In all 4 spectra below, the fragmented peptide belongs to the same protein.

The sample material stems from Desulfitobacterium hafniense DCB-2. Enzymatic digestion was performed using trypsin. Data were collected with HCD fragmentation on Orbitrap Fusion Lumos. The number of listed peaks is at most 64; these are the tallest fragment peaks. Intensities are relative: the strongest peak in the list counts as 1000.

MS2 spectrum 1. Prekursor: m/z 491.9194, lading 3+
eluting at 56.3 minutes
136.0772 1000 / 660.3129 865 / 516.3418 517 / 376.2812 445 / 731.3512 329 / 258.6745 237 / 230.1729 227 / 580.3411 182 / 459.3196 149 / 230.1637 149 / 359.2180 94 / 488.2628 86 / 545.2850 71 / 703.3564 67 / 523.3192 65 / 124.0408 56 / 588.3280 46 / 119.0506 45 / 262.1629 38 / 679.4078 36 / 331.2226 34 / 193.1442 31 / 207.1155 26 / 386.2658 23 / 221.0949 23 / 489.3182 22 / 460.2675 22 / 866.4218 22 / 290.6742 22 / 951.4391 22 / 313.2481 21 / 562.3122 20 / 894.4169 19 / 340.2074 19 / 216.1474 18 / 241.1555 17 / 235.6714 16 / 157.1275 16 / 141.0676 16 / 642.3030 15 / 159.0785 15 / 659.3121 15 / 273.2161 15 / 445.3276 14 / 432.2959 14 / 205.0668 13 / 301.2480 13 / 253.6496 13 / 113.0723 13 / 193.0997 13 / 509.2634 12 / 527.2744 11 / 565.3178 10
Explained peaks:
376.2812 → y1
523.3192 → y2
262.1629 → y2^2
580.3411 → y3
290.6742 → y3^2
359.2180 → b1
488.2628 → b2
545.2850 → b3
660.3129 → b4
731.3512 → b5
894.4169 → b6
951.4391 → b7
459.3196 → y2-CH4SO
230.1637 → y2-CH4SO^2
253.6496 → y2-NH3^2
516.3418 → y3-CH4SO
258.6745 → y3-CH4SO^2
679.4078 → y4-CH4SO
527.2744 → b3-H2O
642.3030 → b4-H2O
331.2226 → a1
460.2675 → a2
703.3564 → a5
866.4218 → a6
193.0997 → int YG-CO
205.0668 → int GM(+15.99)
221.0949 → int YG
136.0772 → immonium Y
230.1729 → cleaved tag
Assignment: (+229.16)-EEGDAYGM(+15.99)K(+229.16)
Probability: 99%

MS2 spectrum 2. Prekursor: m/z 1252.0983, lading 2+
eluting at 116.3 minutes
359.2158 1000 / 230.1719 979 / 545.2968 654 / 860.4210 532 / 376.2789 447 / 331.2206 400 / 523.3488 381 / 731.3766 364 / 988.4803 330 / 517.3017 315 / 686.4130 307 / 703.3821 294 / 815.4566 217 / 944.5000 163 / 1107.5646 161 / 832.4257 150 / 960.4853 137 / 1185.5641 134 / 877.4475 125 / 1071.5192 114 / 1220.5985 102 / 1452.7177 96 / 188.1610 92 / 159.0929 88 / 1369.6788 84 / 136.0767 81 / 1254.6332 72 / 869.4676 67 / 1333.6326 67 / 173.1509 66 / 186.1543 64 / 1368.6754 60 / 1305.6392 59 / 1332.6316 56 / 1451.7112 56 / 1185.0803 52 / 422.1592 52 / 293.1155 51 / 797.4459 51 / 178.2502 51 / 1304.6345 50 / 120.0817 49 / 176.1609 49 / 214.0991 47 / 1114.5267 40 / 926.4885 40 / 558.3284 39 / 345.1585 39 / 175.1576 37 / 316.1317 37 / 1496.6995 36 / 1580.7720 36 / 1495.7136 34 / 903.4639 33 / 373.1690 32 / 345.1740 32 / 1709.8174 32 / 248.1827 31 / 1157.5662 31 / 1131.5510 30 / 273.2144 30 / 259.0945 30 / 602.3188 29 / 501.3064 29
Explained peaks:
376.2789 → y1
523.3488 → y2
686.4130 → y3
815.4566 → y4
944.5000 → y5
1107.5646 → y6
1254.6332 → y7
1368.6754 → y8
359.2158 → b1
545.2968 → b2
731.3766 → b3
860.4210 → b4
988.4803 → b5
797.4459 → y4-H2O
926.4885 → y5-H2O
1451.7112 → y9-CH4SO
1071.5192 → b6-CH4SO
1185.5641 → b7-CH4SO
1332.6316 → b8-CH4SO
331.2206 → a1
517.3017 → a2
703.3821 → a3
832.4257 → a4
960.4853 → a5
259.0945 → int EE
293.1155 → int YE
316.1317 → int WE
345.1740 → int WW-CO
373.1690 → int WW
422.1592 → int YEE
120.0817 → immonium F
136.0767 → immonium Y
159.0929 → immonium W
230.1719 → cleaved tag
1333.6326 → b8-CH4SO isotope
1369.6788 → y8 isotope
1452.7177 → y9-CH4SO isotope
Assignment: (+229.16)-EWWEQM(+15.99)NFYEEYFK(+229.16)
Probability: 99%

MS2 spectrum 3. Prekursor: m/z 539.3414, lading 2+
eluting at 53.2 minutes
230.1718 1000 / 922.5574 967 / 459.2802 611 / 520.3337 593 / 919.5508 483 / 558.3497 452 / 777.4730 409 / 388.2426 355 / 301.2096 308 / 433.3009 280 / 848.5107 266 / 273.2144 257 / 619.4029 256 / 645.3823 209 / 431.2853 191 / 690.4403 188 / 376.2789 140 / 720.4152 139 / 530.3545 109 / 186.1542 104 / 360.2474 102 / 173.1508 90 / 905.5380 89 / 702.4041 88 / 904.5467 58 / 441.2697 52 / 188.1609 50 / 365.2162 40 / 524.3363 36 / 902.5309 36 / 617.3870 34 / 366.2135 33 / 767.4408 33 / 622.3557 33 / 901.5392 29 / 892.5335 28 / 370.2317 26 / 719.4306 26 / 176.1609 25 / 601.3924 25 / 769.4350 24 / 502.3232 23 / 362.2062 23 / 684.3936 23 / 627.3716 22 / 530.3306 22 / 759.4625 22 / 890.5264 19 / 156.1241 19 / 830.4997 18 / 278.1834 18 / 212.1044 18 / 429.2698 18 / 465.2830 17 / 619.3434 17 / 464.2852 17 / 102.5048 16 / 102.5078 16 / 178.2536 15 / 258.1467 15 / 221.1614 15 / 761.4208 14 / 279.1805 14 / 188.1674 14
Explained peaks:
376.2789 → y1
433.3009 → y2
520.3337 → y3
619.4029 → y4
690.4403 → y5
777.4730 → y6
301.2096 → b1
388.2426 → b2
459.2802 → b3
558.3497 → b4
645.3823 → b5
702.4041 → b6
502.3232 → y3-H2O
601.3924 → y4-H2O
759.4625 → y6-H2O
370.2317 → b2-H2O
441.2697 → b3-H2O
627.3716 → b5-H2O
684.3936 → b6-H2O
273.2144 → a1
360.2474 → a2
431.2853 → a3
530.3545 → a4
617.3870 → a5
530.3306 → parent-H2O^2
258.1467 → int SAV
230.1718 → cleaved tag
Assignment: (+229.16)-ASAVSGK(+229.16)
Probability: 99%

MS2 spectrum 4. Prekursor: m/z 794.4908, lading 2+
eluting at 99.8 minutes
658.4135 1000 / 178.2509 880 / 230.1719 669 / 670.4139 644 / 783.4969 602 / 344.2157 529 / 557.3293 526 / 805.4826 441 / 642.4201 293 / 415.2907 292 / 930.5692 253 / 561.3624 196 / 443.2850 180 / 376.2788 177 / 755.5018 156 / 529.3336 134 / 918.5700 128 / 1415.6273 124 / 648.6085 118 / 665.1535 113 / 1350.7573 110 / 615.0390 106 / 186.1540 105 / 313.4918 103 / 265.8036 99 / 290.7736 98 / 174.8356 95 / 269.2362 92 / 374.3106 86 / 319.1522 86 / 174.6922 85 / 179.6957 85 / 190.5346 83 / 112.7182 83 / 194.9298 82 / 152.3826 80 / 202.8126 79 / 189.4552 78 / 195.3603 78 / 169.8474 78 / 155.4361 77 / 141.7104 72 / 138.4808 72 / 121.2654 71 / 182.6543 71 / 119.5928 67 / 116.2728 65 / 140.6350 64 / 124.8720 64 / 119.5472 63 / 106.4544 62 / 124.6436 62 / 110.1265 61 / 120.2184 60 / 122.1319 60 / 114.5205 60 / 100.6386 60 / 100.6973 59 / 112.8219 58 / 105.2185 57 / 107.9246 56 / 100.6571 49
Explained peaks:
376.2788 → y1
561.3624 → y3
658.4135 → y4
805.4826 → y5
918.5700 → y6
344.2157 → b1
443.2850 → b2
557.3293 → b3
670.4139 → b4
783.4969 → b5
930.5692 → b6
415.2907 → a2
529.3336 → a3
642.4201 → a4
755.5018 → a5
230.1719 → cleaved tag
Assignment: (+229.16)-NVNLIFPGQK(+229.16)
Probability: 99%

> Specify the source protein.
Peptidoglycan-binding LysM (Dhaf_2242, B8FSR2).

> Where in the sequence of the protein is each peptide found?
NVNLIFPGQK (101-110), EEGDAYGMK (223-231), ASAVSGK (232-238), EWWEQMNFYEEYFK (239-252).

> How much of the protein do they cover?
Coverage by residue: 40 of 334 (12%).